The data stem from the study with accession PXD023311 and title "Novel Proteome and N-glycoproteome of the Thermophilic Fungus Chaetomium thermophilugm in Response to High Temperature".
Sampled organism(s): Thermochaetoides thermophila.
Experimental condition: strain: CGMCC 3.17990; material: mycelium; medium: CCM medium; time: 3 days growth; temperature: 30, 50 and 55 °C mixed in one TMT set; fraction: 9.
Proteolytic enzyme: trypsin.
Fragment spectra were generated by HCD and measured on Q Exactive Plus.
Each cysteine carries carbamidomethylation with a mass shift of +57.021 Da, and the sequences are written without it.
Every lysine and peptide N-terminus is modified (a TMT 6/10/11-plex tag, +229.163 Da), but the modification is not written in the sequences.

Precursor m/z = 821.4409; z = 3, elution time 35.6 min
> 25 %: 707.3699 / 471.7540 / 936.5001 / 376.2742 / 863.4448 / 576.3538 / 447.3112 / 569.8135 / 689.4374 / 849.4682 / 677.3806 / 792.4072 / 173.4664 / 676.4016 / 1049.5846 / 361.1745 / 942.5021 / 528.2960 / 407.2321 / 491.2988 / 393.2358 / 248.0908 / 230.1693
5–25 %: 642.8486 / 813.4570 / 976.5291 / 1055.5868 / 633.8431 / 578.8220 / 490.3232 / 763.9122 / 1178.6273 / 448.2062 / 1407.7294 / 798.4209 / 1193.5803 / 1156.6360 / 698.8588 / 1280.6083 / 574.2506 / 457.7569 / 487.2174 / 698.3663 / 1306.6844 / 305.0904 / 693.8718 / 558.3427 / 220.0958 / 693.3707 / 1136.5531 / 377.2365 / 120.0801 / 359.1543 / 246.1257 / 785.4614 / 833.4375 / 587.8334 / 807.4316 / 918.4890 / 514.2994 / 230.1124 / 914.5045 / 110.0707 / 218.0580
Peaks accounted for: 110.07 is Imm-H, 120.08 is Imm-F, 230.11 is int. TQ, 230.17 is cleaved tag, 359.15 is int. TQE, 376.27 is y1, 377.24 is b1, 407.23 is b4++, 447.31 is y2, 471.75 is b5++, 490.32 is b2, 528.30 is b6++, 558.34 is y3-H2O, 569.81 is b7-H2O++, 576.35 is y3, 578.82 is b7++, 633.84 is b8-H2O++, 642.85 is b8++, 676.40 is b3, 689.44 is y4, 698.37 is b9-H2O++, 698.86 is b9-NH3++, 707.37 is b9++, 763.91 is b10++, 785.46 is a4, 798.42 is b11-H2O++, 807.43 is b11++, 813.46 is b4, 849.47 is y5, 914.50 is a5, 918.49 is y6-H2O, 936.50 is y6, 942.50 is b5, 1049.58 is y7, 1055.59 is b6, 1156.64 is b7, 1178.63 is y8, 1306.68 is y9, 1407.73 is y10
Hits:
* FIWHELTQELSCLEAK [99%]
Calculated mass: 2461.3081 Da
Precursor mass error: -2.9 ppm
Backbone bonds with an ion: 15 of 15
Species: Chaetomium thermophilum
Residues the ladder does not order: none